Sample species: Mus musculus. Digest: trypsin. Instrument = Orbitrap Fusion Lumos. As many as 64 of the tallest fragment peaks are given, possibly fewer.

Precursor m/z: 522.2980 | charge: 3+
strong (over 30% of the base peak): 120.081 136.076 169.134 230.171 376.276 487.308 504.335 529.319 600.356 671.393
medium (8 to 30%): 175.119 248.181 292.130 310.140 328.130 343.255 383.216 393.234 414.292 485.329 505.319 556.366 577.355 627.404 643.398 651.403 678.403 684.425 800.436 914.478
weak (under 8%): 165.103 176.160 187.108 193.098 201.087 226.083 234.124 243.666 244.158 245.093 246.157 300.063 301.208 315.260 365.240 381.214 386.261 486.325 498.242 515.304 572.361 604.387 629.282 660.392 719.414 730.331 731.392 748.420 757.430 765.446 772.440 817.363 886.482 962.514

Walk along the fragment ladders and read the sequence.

The precursor at m/z 522.2980 with charge 3+ has a neutral mass of 1563.872 Da.

Stepping through the y ions from the C-terminus, beginning from water plus a proton (19.018):
y1 376.276: +357.258 = K(+229.16)
y2 504.335: +128.059 = Q
y3 651.403: +147.068 = F
y4 765.446: +114.043 = N
What is left from the last y ion to MH+: 799.43 = a stretch of undetermined residues

b series read N-terminus first; origin at a proton (1.007):
b1 343.255: +342.248 = L/I with the terminal +229.16
b2 414.292: +71.037 = A
b3 529.319: +115.027 = D
b4 600.356: +71.037 = A
b5 671.393: +71.037 = A
b6 800.436: +129.043 = E
b7 914.478: +114.042 = N
What remains between the final b ion and the whole peptide (MH+, less water)? 632.39 = a stretch of undetermined residues

Calculated mass 1563.866 Da; matched peptide (+229.16)-LADAAENFQK(+229.16). Caveat: nothing in these steps tells L from I.

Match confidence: 99%
Marked peaks: 120.081 immonium F, 201.087 int AE, 230.171 tag ion, 244.158 y2-NH3++, 315.260 a1, 343.255 b1, 376.276 y1, 414.292 b2, 486.325 y2-H2O, 487.308 y2-NH3, 504.335 y2, 529.319 b3, 572.361 a4, 600.356 b4, 643.398 a5, 651.403 y3, 671.393 b5, 748.420 y4-NH3, 765.446 y4, 772.440 a6, 800.436 b6, 886.482 a7, 914.478 b7